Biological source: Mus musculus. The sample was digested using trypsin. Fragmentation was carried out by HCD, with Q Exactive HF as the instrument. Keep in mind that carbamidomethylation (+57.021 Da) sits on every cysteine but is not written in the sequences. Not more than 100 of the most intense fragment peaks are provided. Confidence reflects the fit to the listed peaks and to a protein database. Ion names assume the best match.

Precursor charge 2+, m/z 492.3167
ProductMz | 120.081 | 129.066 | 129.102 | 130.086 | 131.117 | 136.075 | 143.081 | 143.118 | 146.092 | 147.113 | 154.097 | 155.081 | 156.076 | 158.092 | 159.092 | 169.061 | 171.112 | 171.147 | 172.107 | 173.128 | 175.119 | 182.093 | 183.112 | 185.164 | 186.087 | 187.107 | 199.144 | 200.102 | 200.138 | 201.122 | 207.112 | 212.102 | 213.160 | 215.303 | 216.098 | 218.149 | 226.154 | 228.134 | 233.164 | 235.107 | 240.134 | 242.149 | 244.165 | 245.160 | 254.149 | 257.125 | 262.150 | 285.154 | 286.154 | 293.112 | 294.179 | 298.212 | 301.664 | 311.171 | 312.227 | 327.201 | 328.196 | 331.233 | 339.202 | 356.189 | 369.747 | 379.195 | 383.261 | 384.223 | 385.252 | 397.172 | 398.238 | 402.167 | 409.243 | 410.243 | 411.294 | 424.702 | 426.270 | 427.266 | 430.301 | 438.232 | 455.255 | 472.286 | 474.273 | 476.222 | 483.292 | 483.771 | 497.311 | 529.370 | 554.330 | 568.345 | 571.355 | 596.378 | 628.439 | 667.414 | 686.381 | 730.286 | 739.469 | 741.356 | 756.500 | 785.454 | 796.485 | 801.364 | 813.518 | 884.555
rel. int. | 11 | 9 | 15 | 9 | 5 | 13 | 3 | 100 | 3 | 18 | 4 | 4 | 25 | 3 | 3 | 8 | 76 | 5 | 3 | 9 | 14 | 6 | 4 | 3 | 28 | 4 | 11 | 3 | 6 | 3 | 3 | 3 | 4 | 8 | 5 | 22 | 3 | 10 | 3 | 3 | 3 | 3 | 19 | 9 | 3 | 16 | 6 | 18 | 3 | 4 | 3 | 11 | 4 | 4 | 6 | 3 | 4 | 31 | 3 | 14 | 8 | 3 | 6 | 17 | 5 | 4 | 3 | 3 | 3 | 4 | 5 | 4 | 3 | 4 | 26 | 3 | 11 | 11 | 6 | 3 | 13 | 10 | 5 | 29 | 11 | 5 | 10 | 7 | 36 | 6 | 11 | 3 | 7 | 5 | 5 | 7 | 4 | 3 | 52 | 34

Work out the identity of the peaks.
internal AG	129.066
y1-H2O+	129.102
y1-NH3+	130.086
a2+	143.118
y1+	147.113
internal GQ-CO	158.092
b2+	171.112
internal VV-CO	171.147
internal VL-CO	185.164
internal GQ	186.087
internal VV	199.144
a3+	200.138
y2-NH3+	201.122
internal VL	213.160
y2+	218.149
b3+	228.134
internal AGQ	257.125
internal GQV	285.154
internal VVV	298.212
internal VVL	312.227
internal QVV	327.201
a4+	328.196
y3+	331.233
b4+	356.189
internal GQVV	384.223
internal VVVL	411.294
internal QVVV	426.270
y4+	430.301
b5-NH3+	438.232
y5+	529.370
b6+	554.330
y6+	628.439
y7-NH3+	739.469
y7+	756.500
y8-NH3+	796.485
y8+	813.518
y9+	884.555

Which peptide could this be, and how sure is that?
VAGQVVVLAK
Posterior probability: 99%
Runners-up: -

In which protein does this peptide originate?
Mucin-2 (Fcgbpl1, E9PVG8), residues 2090 to 2099.

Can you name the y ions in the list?
y1, y2, y3, y4, y5, y6, y7, y8 and y9.

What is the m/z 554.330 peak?
The signal at m/z 554.330 is annotated b6+: the first 6 residues (VAGQVV), charge 1+.

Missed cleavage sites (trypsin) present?
Zero.